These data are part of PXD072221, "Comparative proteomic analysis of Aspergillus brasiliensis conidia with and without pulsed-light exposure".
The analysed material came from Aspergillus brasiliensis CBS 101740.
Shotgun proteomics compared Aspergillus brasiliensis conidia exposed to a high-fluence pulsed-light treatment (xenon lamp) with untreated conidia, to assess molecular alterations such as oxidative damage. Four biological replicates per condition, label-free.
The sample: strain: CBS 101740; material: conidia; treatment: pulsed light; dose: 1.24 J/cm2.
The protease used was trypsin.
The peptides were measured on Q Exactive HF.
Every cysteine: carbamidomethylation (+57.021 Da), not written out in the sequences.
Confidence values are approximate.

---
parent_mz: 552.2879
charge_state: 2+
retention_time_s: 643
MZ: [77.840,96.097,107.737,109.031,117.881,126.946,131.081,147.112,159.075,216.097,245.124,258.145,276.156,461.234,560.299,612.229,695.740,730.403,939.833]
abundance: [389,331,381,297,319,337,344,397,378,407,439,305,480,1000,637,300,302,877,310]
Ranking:
1. ASSQGLVGQEK | 99%
Monoisotopic mass: 1102.5619 Da; Error: -0.5 ppm; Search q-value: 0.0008; Protein match: RuvB-like helicase (ASPBRDRAFT_193598, A0A1L9UTQ0); Location: 40-50; Species: Aspergillus brasiliensis; Neutral mass: 1102.561 Da; Residues the ladder does not order: A1-S2, S3-Q4, G5-L6, G8-Q9
Ion assignments:
y4 461.234
y7 730.403
y5 560.299
y2 276.156
int(SQ) 216.097
y1 147.112
b2 159.075
a2 131.081
y2-H2O 258.145